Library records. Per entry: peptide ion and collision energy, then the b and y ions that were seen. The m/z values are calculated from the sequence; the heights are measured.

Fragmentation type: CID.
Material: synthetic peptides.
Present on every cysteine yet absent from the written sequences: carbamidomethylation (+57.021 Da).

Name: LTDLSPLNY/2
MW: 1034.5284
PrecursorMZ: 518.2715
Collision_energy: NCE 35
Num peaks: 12
182.08 180 y1
215.14 10 b2
296.12 100 y2
330.17 40 b3
443.25 200 b4
506.26 999 y4
530.28 579 b5
593.29 310 y5
627.33 10 b6
740.42 130 b7
821.40 20 y7
854.46 310 b8

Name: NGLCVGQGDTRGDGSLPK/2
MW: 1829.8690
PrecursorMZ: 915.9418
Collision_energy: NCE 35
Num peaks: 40
357.25 49 y3
444.28 73 y4
445.19 49 b4
501.30 585 y5
544.25 73 b5
551.78 73 y11 2+
601.28 73 b6
608.28 49 b12 2+
615.81 73 y12 2+
616.33 97 y6
644.32 73 y13 2+
665.79 122 b13 2+
673.35 171 y7
693.85 268 y14 2+
694.30 122 b14 2+
729.33 146 b7
737.82 195 b15 2+
773.87 292 y15 2+
786.36 171 b8
794.36 146 b16 2+
829.45 195 y8
830.41 341 y16 2+
842.89 512 b17 2+
858.92 366 y17 2+
901.38 341 b9
930.50 658 y9
1002.43 24 b10
1045.53 122 y10
1102.55 219 y11
1158.53 122 b11
1215.55 49 b12
1230.61 97 y12
1287.63 463 y13
1330.58 999 b13
1386.70 268 y14
1387.60 195 b14
1474.63 49 b15
1546.73 122 y15
1587.72 975 b16
1684.77 24 b17

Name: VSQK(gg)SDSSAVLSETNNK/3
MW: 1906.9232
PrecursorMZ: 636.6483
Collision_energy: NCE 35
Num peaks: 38
261.16 60 y2
315.17 30 b3
322.67 10 b5 2+
346.66 30 y6 2+
375.20 180 y3
380.19 10 b6 2+
403.21 100 y7 2+
452.74 80 y8 2+
467.22 20 b8 2+
476.25 340 y4
488.26 40 y9 2+
502.74 290 b9 2+
531.77 30 y10 2+
552.27 769 b10 2+
557.30 70 b4
575.29 50 y11 2+
605.29 450 y5
608.81 999 b11 2+
644.34 50 b5
652.33 160 b12 2+
676.32 70 y13 2+
692.32 959 y6
716.85 130 b13 2+
759.36 70 b6
767.37 430 b14 2+
797.39 70 y14 2+
805.41 490 y7
824.39 120 b15 2+
846.40 50 b7
861.42 90 y15 2+
881.42 200 b16 2+
904.47 140 y8
904.93 70 y16 2+
933.43 20 b8
975.51 20 y9
1004.46 120 b9
1103.53 110 b10
1216.62 10 b11